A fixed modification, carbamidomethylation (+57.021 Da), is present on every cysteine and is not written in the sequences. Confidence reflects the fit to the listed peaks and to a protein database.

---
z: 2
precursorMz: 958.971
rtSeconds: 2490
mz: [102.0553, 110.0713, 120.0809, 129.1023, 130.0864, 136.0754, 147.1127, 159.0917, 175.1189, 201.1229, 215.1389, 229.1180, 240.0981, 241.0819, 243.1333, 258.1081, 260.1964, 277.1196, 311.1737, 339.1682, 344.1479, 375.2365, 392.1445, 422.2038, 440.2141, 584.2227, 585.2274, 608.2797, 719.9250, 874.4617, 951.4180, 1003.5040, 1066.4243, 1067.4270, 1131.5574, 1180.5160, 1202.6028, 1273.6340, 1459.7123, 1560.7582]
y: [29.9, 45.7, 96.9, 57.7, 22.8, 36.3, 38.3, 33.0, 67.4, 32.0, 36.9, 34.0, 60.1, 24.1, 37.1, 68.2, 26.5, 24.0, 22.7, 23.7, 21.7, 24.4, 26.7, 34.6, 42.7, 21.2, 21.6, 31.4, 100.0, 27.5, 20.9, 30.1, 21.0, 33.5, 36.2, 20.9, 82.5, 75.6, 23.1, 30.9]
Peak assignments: a1 102.0553 | immonium W 159.0917 | y1 175.1189 | int(VT) 201.1229 | int(EL-CO) 215.1389 | b2-H2O 240.0981 | b2-NH3 241.0819 | int(EL) 243.1333 | b2 258.1081 | b3-H2O 339.1682 | y3 375.2365 | b4-H2O 440.2141 | y7 874.4617 | y8 1003.5040 | y9 1131.5574 | y10 1202.6028 | y11 1273.6340 | y12 1459.7123 | y13 1560.7582
Proposed sequence: EQVTWAAQEQELESLR (0.99)
Mods: none; Formula: C82H129N23O30; Cleavages seen: 10 of 15; Taxon: Homo sapiens; Precursor neutral mass: 1915.927 Da

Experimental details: This sample is of Homo sapiens origin. Sample details: run type: fraction series; strain: HCCLM3; material: cells; health: hepatocellular carcinoma; method: Q Exactive, data-dependent LC-MS/MS. Spectra were acquired by HCD fragmentation.